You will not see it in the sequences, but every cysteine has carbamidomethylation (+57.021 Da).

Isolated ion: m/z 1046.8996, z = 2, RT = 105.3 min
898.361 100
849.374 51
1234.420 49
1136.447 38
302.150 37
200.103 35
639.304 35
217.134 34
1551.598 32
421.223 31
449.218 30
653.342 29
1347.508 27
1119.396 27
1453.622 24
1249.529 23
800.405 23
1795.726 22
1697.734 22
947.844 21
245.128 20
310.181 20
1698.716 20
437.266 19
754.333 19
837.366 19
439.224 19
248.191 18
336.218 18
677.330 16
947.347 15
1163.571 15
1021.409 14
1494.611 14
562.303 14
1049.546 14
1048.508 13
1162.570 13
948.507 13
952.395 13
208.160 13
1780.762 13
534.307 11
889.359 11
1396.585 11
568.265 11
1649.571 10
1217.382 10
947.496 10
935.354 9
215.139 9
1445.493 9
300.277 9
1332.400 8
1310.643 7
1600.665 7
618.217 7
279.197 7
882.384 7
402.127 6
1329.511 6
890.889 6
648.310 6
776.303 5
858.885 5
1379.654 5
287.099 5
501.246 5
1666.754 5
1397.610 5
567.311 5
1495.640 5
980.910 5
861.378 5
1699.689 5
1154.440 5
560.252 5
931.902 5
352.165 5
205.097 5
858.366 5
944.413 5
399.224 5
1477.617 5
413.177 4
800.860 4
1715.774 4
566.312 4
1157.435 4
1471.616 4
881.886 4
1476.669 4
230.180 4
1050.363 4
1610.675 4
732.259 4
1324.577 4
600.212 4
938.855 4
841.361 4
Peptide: AQPFGFIDS[+79.9663]DT[+79.9663]DAEEER[+6.0201]
Reliability: secure, 99%
Molecular formula: C76[13C]6H121N21O39P2
Theoretical neutral mass: 2091.7807 Da
Cleavages seen: 13 of 16
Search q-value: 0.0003
Protein: Mediator of DNA damage checkpoint protein 1 (MDC1, Q14676)
Location: 321-337
Taxon: Homo sapiens
Neutral mass: 2091.785 Da
Annotated peaks: 200.103 is b2, 302.150 is int. PFG, 310.181 is y2, 352.165 is int. FGF, 439.224 is y3, 449.218 is int. PFGF, 501.246 is b5, 562.303 is int. PFGFI, 568.265 is y4, 639.304 is y5, 648.310 is b6, 677.330 is int. PFGFID, 754.333 is y6, 776.303 is y13-H3PO4 2+, 837.366 is y7-H3PO4, 898.361 is y15-H3PO4 2+, 935.354 is y7, 947.347 is y15 2+, 947.844 is y15 2+ isotope, 952.395 is y8-H3PO4, 1050.363 is y8, 1119.396 is y9-H3PO4, 1217.382 is y9, 1234.420 is y10-H3PO4, 1332.400 is y10, 1347.508 is y11-H3PO4, 1445.493 is y11, 1551.598 is y13-H3PO4, 1649.571 is y13, 1795.726 is y15-H3PO4

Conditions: The material is from Homo sapiens. The sample: strain: Jurkat (CD22BBz CAR clone) co-incubated with NALM6; material: cells; time: 15 min co-incubation; extract: phosphopeptides (TiO2 and Fe-NTA enrichment); fraction: high pH fraction 5. Digest: trypsin. Recorded with HCD fragmentation (instrument: Q Exactive HF-X).